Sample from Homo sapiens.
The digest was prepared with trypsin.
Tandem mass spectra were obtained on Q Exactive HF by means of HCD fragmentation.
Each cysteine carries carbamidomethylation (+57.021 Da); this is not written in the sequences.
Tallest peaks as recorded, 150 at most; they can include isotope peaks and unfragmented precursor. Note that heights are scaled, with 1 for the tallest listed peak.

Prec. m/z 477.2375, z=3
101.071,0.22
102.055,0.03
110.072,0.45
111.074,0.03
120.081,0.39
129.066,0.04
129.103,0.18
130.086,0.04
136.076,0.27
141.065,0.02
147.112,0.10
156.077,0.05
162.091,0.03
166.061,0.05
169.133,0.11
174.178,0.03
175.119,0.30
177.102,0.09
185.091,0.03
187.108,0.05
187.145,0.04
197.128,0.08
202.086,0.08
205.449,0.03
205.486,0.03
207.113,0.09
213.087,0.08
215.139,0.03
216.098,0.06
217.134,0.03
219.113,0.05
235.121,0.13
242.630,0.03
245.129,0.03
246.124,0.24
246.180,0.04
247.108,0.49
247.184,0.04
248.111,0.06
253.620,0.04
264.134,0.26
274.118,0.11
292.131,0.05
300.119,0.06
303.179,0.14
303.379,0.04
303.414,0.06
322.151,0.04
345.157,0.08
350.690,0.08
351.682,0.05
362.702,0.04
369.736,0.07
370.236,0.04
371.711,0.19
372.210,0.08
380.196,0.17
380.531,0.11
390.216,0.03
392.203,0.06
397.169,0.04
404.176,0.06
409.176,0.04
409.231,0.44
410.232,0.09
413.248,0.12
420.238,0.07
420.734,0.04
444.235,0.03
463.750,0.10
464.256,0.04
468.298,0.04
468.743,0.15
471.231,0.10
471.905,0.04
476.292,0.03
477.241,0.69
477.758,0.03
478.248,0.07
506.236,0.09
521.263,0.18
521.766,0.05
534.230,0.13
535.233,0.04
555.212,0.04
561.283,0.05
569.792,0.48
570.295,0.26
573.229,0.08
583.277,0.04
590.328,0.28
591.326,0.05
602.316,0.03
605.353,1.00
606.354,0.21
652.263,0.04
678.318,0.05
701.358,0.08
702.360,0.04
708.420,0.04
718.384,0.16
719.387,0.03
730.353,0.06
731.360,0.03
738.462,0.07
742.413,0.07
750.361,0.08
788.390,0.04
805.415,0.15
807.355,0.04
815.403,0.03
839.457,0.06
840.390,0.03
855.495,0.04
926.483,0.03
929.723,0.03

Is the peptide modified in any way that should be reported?
The answer is no.

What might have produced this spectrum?
QYPDSPHPVPHR - very high

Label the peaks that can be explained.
[(605.35, "y5"), (477.24, "parent³⁺"), (569.79, "y10²⁺"), (110.07, "immonium H"), (409.23, "y3"), (175.12, "y1"), (136.08, "immonium Y"), (570.30, "y10²⁺ isotope"), (264.13, "a2"), (101.07, "a1"), (606.35, "y5 isotope"), (371.71, "y6²⁺"), (521.26, "y9²⁺"), (380.20, "y10³⁺"), (303.18, "y5²⁺"), (235.12, "internal-PH"), (534.23, "internal-PDSPH"), (169.13, "internal-PV-CO"), (274.12, "b2-H2O"), (380.53, "y10³⁺ isotope"), (471.23, "parent-H2O³⁺"), (463.75, "y8²⁺"), (410.23, "y3 isotope"), (573.23, "b5-H2O"), (372.21, "y6²⁺ isotope"), (197.13, "internal-PV"), (213.09, "internal-PD"), (742.41, "y6"), (420.24, "y7²⁺"), (300.12, "internal-PDS"), (392.20, "y3-NH3"), (404.18, "b7-H2O²⁺"), (839.46, "y7"), (292.13, "b2"), (521.77, "y9²⁺ isotope"), (561.28, "y10-NH3²⁺"), (322.15, "internal-SPH"), (535.23, "internal-PDSPH isotope"), (464.26, "y8²⁺ isotope"), (397.17, "internal-PDSP"), (807.36, "b7-H2O"), (185.09, "internal-SP"), (926.48, "y8"), (111.07, "immonium H isotope")]